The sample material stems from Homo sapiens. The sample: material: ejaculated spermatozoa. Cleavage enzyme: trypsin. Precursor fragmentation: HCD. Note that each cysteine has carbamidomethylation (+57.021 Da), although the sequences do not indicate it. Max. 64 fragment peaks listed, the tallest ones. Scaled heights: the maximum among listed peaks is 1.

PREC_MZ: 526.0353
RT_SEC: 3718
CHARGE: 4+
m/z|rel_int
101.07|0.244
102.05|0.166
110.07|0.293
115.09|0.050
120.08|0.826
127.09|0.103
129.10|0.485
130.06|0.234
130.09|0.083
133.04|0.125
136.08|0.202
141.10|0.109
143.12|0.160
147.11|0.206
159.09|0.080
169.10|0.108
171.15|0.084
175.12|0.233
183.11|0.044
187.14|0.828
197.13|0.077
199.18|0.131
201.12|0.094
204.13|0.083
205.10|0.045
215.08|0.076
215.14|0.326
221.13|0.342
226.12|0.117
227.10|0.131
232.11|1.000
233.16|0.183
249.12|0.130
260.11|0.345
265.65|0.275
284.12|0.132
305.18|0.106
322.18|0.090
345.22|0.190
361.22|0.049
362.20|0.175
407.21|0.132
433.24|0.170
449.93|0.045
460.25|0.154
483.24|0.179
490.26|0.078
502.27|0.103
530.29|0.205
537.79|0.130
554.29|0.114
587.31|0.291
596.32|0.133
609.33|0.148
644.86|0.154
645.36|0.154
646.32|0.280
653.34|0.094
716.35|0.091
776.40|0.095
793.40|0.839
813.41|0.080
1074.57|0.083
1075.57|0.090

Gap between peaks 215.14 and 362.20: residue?
Taking the difference yields 147.06, in agreement with phenylalanine (F), residue mass 147.07.

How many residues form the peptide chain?
22 residues long.

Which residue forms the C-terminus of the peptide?
Lysine, K.

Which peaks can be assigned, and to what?
m/z 102.05: imm(E)
m/z 110.07: imm(H)
m/z 120.08: imm(F)
m/z 129.10: y1-H2O
m/z 130.09: y1-NH3
m/z 147.11: y1
m/z 187.14: a2
m/z 197.13: b2-H2O
m/z 204.13: y2
m/z 215.14: b2
m/z 226.12: internal GAP
m/z 265.65: y6++
m/z 284.12: internal PEG
m/z 305.18: y3
m/z 322.18: internal ALH
m/z 362.20: b3
m/z 407.21: y9++
m/z 433.24: y5
m/z 490.26: b5
m/z 530.29: y6
m/z 587.31: y7
m/z 609.33: b12++
m/z 644.86: b13++
m/z 645.36: b13++ isotope
m/z 716.35: y8
m/z 813.41: y9

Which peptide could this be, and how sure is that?
TLFGALHLHLGGAPEGPAGTGK
Confidence: confident, 99%
Probably co-isolated: CVFWDLGR, charge 2, m/z 526.75; its peaks: y1 175.12, b2 260.11, y3 345.22, y4 460.25, y5 646.32, y6 793.40